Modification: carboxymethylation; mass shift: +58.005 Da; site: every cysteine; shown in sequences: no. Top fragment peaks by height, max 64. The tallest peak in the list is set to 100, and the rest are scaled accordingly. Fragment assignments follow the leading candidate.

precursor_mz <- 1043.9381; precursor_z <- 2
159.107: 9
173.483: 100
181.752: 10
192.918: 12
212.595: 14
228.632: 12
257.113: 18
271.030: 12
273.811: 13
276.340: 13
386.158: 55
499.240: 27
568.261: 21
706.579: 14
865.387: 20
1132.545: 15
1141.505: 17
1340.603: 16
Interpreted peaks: 865.387 -> y7, 1141.505 -> y9, 1340.603 -> y11, 257.113 -> b2, 386.158 -> b3, 499.240 -> b4, 568.261 -> b5-H2O
Assignment: [+27.9949]-DLELSCAQFEATEQNM[+15.9949]R
Reliability: possible
Precursor neutral mass: 2085.862 Da

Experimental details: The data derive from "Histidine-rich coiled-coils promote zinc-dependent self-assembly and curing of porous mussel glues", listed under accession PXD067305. This one is from Mytilus edulis. The study examines a histidine-rich mussel foot protein (mefp-12) and its role in zinc-dependent assembly and curing of mussel adhesive plaques. Gel bands of mussel glue proteins were analysed by proteomics to identify proteins. The proteins were cleaved with trypsin. Note that the instrument was Orbitrap Fusion.